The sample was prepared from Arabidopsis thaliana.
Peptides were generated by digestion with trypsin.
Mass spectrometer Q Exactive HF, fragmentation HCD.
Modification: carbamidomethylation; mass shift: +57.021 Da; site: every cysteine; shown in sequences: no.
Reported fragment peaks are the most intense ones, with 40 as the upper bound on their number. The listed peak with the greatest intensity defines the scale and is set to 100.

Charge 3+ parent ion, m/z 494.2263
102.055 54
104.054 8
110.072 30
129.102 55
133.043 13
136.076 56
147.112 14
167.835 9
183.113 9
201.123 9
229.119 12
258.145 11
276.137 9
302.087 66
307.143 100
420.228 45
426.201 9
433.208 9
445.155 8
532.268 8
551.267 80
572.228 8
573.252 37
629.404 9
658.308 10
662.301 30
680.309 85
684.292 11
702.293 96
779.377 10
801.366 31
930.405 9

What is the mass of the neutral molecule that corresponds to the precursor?
1479.657 Da, which is the difference m/z − 1.00728 multiplied by 3.

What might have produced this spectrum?
KEGEEEVEMLCK (99%)

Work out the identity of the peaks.
147.112: y1, 307.143: y2, 420.228: y3, 551.267: y4, 276.137: y4++, 680.309: y5, 779.377: y6, 258.145: b2, 573.252: b5, 702.293: b6, 801.366: b7, 930.405: b8, 129.102: y1-H2O, 662.301: y5-H2O, 426.201: b4-H2O, 201.123: internal EV-CO, 229.119: internal EV, 445.155: internal EGEE, 102.055: Imm-E, 104.054: Imm-M, 133.043: Imm-C(cam)

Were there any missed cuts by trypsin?
Total missed: 1 (after K1).

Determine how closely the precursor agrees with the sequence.
The calculated value is m/z 494.2268, and the resulting error is -1.0 ppm.

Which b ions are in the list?
b2, b5, b6, b7 and b8.